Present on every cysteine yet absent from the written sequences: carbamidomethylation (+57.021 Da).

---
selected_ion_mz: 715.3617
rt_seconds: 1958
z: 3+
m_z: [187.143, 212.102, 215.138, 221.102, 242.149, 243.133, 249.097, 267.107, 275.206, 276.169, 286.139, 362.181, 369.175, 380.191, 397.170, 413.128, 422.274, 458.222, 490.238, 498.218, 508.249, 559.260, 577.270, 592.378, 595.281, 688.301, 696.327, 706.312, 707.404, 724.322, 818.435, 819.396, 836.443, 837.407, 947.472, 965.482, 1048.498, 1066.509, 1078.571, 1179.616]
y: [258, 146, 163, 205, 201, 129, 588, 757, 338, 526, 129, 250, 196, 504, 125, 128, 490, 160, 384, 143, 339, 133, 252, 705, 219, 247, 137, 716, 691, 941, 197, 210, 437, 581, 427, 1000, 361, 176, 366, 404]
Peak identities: y2 at 275.206 | y3 at 422.274 | y5 at 592.378 | y6 at 707.404 | y7 at 836.443 | y9 at 1078.571 | b2 at 267.107 | b3 at 380.191 | b4 at 508.249 | b5 at 595.281 | b6 at 724.322 | b7 at 837.407 | b9 at 1066.509 | y7-H2O at 818.435 | b2-H2O at 249.097 | b3-H2O at 362.181 | b4-H2O at 490.238 | b5-H2O at 577.270 | b6-H2O at 706.312 | b7-H2O at 819.396 | b9-H2O at 1048.498 | a6 at 696.327 | int TI-CO at 187.143 | int TI at 215.138 | int LQ at 242.149 | int EL at 243.133 | int FK at 276.169 | int N[Deamidated]GI at 286.139 | int LQSE at 458.222
Putative peptide: EHLQSELQTIEEN[Deamidated]GIFKK (0.99)
Molecular formula: C94H150N24O33; Calculated mass: 2143.0797 Da; Mass error: -7.7 ppm; Cleavages seen: 12 of 17; Species: Flavobacterium johnsoniae; Order not shown by the fragments: E1-H2, Q8-T9, I10-E11, G14-I15

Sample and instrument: The sample comes from Flavobacterium johnsoniae UW101. Recorded for this sample: strain: UW101; material: soluble fraction; extract: SDS-PAGE gel bands, trypsin digest. Proteins were subjected to digestion with trypsin. Tandem mass spectra were obtained on Orbitrap Fusion Lumos.